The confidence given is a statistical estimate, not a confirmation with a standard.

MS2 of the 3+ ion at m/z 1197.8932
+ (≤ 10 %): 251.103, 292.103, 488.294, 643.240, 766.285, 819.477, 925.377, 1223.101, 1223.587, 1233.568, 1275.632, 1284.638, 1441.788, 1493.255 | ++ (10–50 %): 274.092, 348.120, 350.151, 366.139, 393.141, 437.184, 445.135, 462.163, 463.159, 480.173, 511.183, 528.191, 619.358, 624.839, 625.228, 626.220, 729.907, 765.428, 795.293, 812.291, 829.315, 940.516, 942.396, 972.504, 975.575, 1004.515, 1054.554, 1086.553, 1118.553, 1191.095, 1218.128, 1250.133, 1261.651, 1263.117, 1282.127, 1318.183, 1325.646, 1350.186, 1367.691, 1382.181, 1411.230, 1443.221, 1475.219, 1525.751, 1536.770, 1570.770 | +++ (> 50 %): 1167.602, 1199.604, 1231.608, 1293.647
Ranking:
  NDYSYWLSTPEPMPM[Oxidation]SM[Oxidation]APITGDSIRPFISR [70%]
  NDYSYWLSTPEPM[Oxidation]PM[Oxidation]SMAPITGDSIRPFISR [10%]
  NDYSYWLSTPEPM[Oxidation]PMSM[Oxidation]APITGDSIRPFISR [5%]
Measured neutral mass: 3590.658 Da
Peaks accounted for for the leading candidate: {"619.358": "y5", "975.575": "y8 +SIR", "488.294": "y8++", "624.839": "y11++ +TGD", "729.907": "y13++ +PI", "765.428": "y14++ +A", "1004.515": "y18++", "1118.553": "y20++ +PM", "1231.608": "y22++ +PE", "1282.127": "y23++ +T", "1325.646": "y24++ +S", "1382.181": "y25++ +L", "1475.219": "y26++ +W", "393.141": "b3 +NDY", "480.173": "b4 +S", "643.240": "b5 +Y", "829.315": "b6 +W", "942.396": "b7 +L", "1441.788": "y13-NH3", "972.504": "y18-CH4SO++", "1086.553": "y20-CH4SO++", "1199.604": "y22-CH4SO++", "1223.101": "y22-NH3++", "1293.647": "y24-CH4SO++", "1350.186": "y25-CH4SO++", "1443.221": "y26-CH4SO++", "462.163": "b4-H2O", "625.228": "b5-H2O", "626.220": "b5-NH3", "812.291": "b6-NH3", "925.377": "b7-NH3", "251.103": "internal YS", "350.151": "internal YW", "437.184": "internal SYW"}

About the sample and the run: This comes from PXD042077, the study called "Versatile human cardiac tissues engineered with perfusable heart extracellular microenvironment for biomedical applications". Organism(s): Sus scrofa domesticus. The sample: material: decellularized heart extracellular matrix hydrogel. For digestion, trypsin was used. Precursors were fragmented using HCD; instrument: Q Exactive HF.